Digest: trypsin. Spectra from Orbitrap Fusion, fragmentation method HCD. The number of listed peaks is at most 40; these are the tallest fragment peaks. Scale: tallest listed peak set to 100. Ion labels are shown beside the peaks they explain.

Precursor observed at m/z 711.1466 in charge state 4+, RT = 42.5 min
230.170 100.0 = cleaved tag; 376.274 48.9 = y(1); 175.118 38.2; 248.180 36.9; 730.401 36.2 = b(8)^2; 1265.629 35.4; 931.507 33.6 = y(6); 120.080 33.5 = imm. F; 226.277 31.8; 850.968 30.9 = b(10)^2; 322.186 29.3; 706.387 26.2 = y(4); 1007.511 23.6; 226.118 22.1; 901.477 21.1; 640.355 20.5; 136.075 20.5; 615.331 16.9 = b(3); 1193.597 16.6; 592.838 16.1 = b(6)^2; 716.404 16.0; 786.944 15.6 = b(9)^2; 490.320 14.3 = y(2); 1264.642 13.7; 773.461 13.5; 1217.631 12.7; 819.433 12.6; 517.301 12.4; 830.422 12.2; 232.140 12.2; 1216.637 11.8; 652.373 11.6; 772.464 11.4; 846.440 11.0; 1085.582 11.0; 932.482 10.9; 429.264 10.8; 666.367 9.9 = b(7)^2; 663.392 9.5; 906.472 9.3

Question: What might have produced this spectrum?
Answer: (tmt)-QEQPDK(tmt)FQIQPLPQSENK(tmt)
ID confidence: confident
Also possible: none close

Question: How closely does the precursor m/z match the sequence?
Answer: The calculated m/z comes out at 711.1483, for an error of -2.4 ppm.

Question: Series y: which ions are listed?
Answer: y1, y2, y4 and y6.